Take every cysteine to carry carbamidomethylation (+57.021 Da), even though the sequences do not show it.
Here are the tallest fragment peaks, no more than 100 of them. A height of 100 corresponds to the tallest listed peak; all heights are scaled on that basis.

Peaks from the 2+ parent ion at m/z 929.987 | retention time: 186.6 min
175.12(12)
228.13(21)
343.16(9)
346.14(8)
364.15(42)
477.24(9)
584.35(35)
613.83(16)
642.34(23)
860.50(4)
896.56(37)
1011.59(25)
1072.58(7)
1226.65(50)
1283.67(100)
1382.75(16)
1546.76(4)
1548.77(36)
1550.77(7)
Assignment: EYALVGPGPDYLPAQLR (99%)
Monoisotopic mass: 1857.9625 Da
Backbone bonds with an ion: 8 of 16
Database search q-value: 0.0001
Source protein: Conserved hypothetical TPR repeat protein (PP_0725, Q88PX3)
Position in protein: 342-358
Identified fragments: 1283.67 y12, 1226.65 y11, 364.15 b3, 584.35 y5, 642.34 y12(2+), 1382.75 y13, 613.83 y11(2+), 175.12 y1, 477.24 b4, 346.14 b3-H2O, 1072.58 y9, 860.50 y7

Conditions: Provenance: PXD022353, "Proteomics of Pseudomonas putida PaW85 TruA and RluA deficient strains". The sample was obtained from Pseudomonas putida KT2440. Sample details: strain: PaW85 (KT2440 isogenic); material: whole cells; genotype: wild type; medium: M9 glucose + casamino acids; time: mid-log phase. Enzyme: trypsin. Instrument used: LTQ Orbitrap XL.